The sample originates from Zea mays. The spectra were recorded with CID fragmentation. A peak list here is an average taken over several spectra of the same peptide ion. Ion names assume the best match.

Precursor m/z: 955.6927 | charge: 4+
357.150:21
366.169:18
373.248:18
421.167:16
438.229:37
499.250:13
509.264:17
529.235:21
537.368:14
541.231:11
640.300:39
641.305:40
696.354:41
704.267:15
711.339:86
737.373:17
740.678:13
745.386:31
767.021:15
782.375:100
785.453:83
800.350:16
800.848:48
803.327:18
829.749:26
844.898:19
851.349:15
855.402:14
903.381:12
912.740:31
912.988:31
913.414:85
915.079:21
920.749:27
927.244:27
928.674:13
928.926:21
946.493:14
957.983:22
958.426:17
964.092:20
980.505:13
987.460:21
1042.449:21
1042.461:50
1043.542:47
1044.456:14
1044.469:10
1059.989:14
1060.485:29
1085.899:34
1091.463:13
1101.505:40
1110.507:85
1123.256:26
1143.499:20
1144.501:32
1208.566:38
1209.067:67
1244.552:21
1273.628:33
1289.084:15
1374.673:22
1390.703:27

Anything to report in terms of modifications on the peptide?
Yes. Mods: carbamidomethylation on C23.

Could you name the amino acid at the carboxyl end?
Lysine, symbol K.

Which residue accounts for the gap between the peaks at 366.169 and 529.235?
A residue mass of 163.063, that of tyrosine (Y), matches the observed gap of 163.066.

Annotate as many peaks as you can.
* 438.229 = y4
* 509.264 = y5
* 640.300 = y6
* 711.339 = y7
* 782.375 = y8
* 913.414 = y9
* 1042.461 = y10
* 1143.499 = y11
* 1244.552 = y12
* 800.848 = y15++
* 366.169 = b3
* 529.235 = b4
* 800.350 = b7
* 1091.463 = b10
* 844.898 = b15++
* 928.926 = b17++
* 1059.989 = b19++
* 1110.507 = b20++
* 740.678 = b20+++
* 1208.566 = b22++
* 1101.505 = b20-H2O++
* 357.150 = internal-PVC[Carbamidomethyl]
* 1060.485 = b19++ iso1
* 1209.067 = b22++ iso1

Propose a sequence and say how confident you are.
  IHDYVGDGYAIIFSHPADFTPVC[Carbamidomethyl]TTEMAAMAGYAK, 99%

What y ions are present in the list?
y4, y5, y6, y7, y8, y9, y10, y11, y12 and y15.

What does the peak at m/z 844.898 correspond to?
Peak at m/z 844.898, assigned b15++: the first 15 residues (IHDYVGDGYAIIFSH), charge 2+.